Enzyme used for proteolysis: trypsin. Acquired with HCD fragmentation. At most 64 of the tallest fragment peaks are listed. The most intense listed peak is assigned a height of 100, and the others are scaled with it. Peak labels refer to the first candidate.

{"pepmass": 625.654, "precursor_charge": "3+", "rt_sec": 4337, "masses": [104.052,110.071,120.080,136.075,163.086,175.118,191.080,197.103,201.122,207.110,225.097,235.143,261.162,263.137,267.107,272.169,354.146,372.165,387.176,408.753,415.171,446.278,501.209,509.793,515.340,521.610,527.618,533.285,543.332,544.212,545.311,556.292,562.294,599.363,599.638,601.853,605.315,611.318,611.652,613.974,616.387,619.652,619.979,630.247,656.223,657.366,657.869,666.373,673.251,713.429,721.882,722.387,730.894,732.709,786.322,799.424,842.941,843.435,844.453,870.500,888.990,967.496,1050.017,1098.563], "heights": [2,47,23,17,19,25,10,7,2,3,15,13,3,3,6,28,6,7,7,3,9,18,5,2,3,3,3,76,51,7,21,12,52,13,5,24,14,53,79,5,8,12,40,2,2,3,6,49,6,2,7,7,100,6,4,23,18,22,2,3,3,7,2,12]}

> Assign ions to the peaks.
| m/z | ion |
|---|---|
| 104.05 | immonium M |
| 110.07 | immonium H |
| 120.08 | immonium F |
| 163.09 | a(1) |
| 175.12 | y(1) |
| 191.08 | b(1) |
| 197.10 | internal SH-CO |
| 201.12 | internal TV |
| 225.10 | internal SH |
| 267.11 | internal HE |
| 387.18 | a(3) |
| 408.75 | y(7)²⁺ |
| 415.17 | b(3) |
| 509.79 | y(9)²⁺ |
| 515.34 | y(4) |
| 533.29 | y(14)³⁺ |
| 544.21 | b(4) |
| 545.31 | y(10)²⁺ |
| 562.29 | y(15)³⁺ |
| 599.36 | y(5)-NH3 |
| 601.85 | y(11)²⁺ |
| 616.39 | y(5) |
| 619.65 | precursor-H2O³⁺ |
| 619.98 | precursor-NH3³⁺ |
| 657.37 | y(12)-H2O²⁺ |
| 666.37 | y(12)²⁺ |
| 673.25 | b(5) |
| 721.88 | y(13)-H2O²⁺ |
| 722.39 | y(13)-NH3²⁺ |
| 730.89 | y(13)²⁺ |
| 799.42 | y(14)²⁺ |
| 842.94 | y(15)²⁺ |
| 843.44 | y(15)²⁺ isotope |

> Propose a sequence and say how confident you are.
#1 [Carbamyl]-FSHEEIAMATVTALRR: 99%